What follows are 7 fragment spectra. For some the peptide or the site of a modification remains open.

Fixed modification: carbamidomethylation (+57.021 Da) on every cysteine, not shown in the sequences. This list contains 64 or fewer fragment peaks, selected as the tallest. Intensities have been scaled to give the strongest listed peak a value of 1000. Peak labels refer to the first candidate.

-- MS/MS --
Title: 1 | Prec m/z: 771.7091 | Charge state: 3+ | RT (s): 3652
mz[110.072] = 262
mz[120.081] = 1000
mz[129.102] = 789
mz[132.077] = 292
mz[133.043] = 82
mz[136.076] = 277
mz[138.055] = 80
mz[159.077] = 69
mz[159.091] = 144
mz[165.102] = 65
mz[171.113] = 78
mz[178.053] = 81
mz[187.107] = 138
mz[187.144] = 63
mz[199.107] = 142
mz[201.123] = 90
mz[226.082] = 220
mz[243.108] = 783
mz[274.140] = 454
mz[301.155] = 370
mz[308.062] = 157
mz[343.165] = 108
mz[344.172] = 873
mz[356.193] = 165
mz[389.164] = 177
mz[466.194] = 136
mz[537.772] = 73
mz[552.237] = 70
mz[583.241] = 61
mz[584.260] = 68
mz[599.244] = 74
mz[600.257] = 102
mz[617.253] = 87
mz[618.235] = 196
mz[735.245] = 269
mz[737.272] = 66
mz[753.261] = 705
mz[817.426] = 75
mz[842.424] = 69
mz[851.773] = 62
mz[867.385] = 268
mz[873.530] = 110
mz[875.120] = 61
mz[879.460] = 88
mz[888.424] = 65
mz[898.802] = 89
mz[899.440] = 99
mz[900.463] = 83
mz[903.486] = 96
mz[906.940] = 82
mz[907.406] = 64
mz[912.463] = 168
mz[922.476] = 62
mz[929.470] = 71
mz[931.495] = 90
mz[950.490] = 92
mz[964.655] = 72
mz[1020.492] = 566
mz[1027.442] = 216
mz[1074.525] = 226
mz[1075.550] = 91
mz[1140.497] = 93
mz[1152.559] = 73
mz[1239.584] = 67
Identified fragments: 110.072 -> imm H; 120.081 -> imm F; 159.077 -> y2-H2O; 159.091 -> imm W; 226.082 -> b2-NH3; 243.108 -> b2; 274.140 -> y3; 356.193 -> b3; 389.164 -> y4; 537.772 -> b9++; 1020.492 -> b18++; 1027.442 -> y10; 1074.525 -> b9; 1239.584 -> y12
Peptide call: NQIGAKFWEVISDEHGIDPTG
How sure: fairly high
Also possible: -

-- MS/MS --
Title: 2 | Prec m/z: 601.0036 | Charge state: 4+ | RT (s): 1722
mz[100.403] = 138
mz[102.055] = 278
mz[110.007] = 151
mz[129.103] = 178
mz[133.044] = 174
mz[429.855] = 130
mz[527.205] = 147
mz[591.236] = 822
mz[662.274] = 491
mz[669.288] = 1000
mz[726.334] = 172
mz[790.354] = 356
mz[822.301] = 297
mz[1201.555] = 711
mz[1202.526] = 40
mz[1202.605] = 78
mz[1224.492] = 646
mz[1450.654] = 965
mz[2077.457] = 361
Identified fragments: 102.055 -> imm E; 133.044 -> imm C(cam); 591.236 -> y5; 662.274 -> y6; 669.288 -> b11++; 790.354 -> b13++; 822.301 -> y7; 1224.492 -> b10; 1450.654 -> b12
Peptide call: KVHTECCHGDLLECADDRAD
How sure: fairly high
Also possible: -

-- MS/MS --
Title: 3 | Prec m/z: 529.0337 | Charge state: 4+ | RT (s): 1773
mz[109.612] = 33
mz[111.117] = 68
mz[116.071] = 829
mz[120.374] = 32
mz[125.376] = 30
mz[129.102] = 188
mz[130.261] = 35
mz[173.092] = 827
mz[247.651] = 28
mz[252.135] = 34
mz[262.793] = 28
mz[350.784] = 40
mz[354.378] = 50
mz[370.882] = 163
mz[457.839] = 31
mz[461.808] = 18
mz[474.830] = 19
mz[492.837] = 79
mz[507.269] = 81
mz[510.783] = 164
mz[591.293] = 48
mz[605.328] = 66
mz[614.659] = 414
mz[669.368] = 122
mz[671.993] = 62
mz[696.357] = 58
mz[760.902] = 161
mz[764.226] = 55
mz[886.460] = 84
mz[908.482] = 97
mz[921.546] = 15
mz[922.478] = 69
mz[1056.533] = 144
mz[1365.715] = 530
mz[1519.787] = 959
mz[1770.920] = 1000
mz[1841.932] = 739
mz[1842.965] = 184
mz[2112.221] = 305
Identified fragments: 116.071 -> y1; 173.092 -> y2; 252.135 -> internal PGP; 507.269 -> b17+++; 605.328 -> b13++; 614.659 -> b21+++; 1365.715 -> b15; 1519.787 -> b17; 1770.920 -> b20; 1841.932 -> b21
Peptide call: KGAAGEPGKAGERGVPGPPGAVGP
How sure: fairly high
Also possible: -

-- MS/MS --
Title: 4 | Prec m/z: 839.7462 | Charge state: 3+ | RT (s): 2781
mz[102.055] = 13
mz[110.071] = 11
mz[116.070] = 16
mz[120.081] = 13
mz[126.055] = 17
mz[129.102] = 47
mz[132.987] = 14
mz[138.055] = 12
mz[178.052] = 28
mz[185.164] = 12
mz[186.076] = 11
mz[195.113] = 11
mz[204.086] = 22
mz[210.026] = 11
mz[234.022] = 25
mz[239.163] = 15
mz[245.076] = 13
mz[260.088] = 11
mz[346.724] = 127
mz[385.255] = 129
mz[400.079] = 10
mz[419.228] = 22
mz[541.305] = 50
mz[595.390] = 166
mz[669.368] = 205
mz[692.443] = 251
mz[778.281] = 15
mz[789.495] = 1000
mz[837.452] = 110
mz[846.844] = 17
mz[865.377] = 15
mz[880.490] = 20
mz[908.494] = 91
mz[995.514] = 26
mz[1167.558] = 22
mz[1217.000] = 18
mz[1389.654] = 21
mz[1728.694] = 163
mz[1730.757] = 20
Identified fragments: 102.055 -> imm E; 185.164 -> a2; 195.113 -> internal PP; 245.076 -> internal DE; 260.088 -> internal SGD; 346.724 -> y6++; 385.255 -> y3; 419.228 -> b8++; 541.305 -> b5; 595.390 -> y5; 669.368 -> b6; 692.443 -> y6; 789.495 -> y7; 837.452 -> b8; 880.490 -> a9; 908.494 -> b9; 995.514 -> b10; 1167.558 -> b12
Peptide call: IVRGDQPAASGDSDDDEPPPLPRL
How sure: fairly high
Also possible: -

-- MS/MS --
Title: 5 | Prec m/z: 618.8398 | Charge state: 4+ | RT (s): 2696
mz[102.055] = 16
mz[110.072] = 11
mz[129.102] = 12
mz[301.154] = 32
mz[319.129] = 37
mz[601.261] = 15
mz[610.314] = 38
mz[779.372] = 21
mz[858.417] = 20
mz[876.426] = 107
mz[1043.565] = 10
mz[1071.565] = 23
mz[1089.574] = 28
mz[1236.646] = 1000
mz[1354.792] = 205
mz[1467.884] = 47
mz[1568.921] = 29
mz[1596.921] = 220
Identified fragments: 102.055 -> imm E; 779.372 -> y7; 858.417 -> y8-H2O; 876.426 -> y8; 1354.792 -> b12; 1467.884 -> b13; 1568.921 -> a14; 1596.921 -> b14
Peptide call: GRKYVPRAVLVDLEPGTMDSIR
How sure: low
Also possible: -

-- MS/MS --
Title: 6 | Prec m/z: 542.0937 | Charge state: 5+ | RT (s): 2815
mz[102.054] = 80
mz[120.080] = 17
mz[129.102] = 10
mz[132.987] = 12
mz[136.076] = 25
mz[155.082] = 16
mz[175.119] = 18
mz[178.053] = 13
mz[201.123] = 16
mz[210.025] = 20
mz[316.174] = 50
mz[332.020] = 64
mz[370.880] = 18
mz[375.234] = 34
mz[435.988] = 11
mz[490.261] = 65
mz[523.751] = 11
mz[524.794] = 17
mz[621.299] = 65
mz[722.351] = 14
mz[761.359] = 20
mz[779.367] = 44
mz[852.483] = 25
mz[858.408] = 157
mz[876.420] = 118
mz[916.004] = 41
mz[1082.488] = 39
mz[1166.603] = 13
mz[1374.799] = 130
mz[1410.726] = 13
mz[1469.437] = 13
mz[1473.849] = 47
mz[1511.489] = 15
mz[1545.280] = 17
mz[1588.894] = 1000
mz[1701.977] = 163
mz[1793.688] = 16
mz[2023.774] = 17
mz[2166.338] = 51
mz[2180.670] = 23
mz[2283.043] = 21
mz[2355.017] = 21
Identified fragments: 102.054 -> imm E; 136.076 -> imm Y; 155.082 -> internal PG; 175.119 -> y1; 201.123 -> internal SI; 375.234 -> y3; 490.261 -> y4; 621.299 -> y5; 722.351 -> y6; 761.359 -> y7-H2O; 779.367 -> y7; 858.408 -> y8-H2O; 876.420 -> y8; 916.004 -> b16++; 1166.603 -> b21++; 1374.799 -> b12; 1473.849 -> b13; 1588.894 -> b14; 1701.977 -> b15
Peptide call: AYGRKYVPRAVLVDLEPGTMDSIR
How sure: fairly high
Also possible: -

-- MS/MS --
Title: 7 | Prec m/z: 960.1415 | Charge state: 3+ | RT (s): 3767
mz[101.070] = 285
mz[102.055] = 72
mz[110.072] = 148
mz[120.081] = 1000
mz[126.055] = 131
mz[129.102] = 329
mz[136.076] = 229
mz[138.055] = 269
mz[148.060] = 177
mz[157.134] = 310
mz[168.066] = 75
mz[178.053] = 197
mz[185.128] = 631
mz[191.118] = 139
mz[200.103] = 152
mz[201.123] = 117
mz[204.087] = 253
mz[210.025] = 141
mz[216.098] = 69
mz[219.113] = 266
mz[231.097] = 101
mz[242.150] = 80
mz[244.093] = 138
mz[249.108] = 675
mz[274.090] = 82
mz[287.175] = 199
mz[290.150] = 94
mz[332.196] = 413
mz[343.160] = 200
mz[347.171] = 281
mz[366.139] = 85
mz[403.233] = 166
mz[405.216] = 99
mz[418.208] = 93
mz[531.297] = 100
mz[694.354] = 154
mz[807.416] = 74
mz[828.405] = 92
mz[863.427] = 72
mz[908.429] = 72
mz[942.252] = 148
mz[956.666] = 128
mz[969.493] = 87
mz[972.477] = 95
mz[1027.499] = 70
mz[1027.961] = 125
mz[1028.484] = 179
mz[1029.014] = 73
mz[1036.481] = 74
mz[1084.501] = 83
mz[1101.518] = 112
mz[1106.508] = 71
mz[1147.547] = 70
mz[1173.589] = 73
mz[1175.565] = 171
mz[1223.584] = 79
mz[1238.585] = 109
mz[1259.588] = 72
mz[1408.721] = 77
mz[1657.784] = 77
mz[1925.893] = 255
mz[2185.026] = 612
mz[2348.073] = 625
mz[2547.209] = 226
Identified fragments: 101.070 -> imm Q; 102.055 -> imm E; 110.072 -> imm H; 120.081 -> imm F; 136.076 -> imm Y; 148.060 -> y1; 157.134 -> a2; 185.128 -> b2; 191.118 -> internal AF-CO; 200.103 -> internal AQ; 201.123 -> internal VT; 216.098 -> internal NE-CO; 219.113 -> internal AF; 231.097 -> y2-H2O; 242.150 -> internal LQ; 244.093 -> internal NE; 249.108 -> y2; 290.150 -> internal AFA; 332.196 -> b3; 343.160 -> internal VNE; 347.171 -> internal FAQ; 403.233 -> b4; 418.208 -> internal AFAQ; 694.354 -> b6; 908.429 -> y15++; 1036.481 -> y17++; 1223.584 -> b10; 1238.585 -> y20++; 1925.893 -> y16-H2O; 2547.209 -> y21
Peptide call: IAFAQYLQQCPFEDHVKLVNEVTE
How sure: fairly high
Also possible: -

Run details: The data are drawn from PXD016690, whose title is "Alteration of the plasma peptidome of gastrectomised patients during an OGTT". Organism of origin: Homo sapiens. No enzymatic digestion preceded the measurement of these peptides. Recorded on Q Exactive.